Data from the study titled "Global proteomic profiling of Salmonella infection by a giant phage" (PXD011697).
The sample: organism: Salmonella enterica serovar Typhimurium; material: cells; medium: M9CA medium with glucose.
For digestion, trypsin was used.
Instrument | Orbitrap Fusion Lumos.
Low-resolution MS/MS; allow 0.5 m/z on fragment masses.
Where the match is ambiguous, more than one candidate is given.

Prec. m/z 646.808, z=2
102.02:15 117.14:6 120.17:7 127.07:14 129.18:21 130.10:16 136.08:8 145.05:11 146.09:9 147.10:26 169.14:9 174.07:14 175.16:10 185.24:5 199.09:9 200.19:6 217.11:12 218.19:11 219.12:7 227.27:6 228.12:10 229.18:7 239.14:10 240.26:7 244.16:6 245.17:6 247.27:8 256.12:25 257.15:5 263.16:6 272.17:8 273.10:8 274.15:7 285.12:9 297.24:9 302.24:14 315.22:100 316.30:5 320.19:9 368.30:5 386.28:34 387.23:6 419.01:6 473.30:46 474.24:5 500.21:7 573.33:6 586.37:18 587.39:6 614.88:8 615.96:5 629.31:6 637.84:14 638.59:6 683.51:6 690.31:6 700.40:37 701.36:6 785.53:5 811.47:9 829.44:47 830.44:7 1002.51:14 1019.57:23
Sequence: GSEW[+3.9949]ENLSAPAK (0.90)
Mods: oxidation to kynurenine on W4
Elemental formula: C55H85N15O21
Monoisotopic mass: 1291.6044 Da
Explained intensity: 63%
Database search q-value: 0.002
Observed mass: 1291.601 Da
Residues the ladder does not order: G1-S2
Annotation:
117.14	a2
127.07	b2-H2O
129.18	y1-H2O
145.05	b2
147.10	y1
218.19	y2
256.12	b3-H2O
274.15	b3
297.24	y3-H2O
315.22	y3
368.30	y4-H2O
386.28	y4
387.23	y4 13C
473.30	y5
474.24	y5 13C
586.37	y6
587.39	y6 13C
637.84	prec-H2O 2+
690.31	b6-NH3
700.40	y7
701.36	y7 13C
811.47	y8-H2O
829.44	y8
830.44	y8 13C
1002.51	y9-NH3
1019.57	y9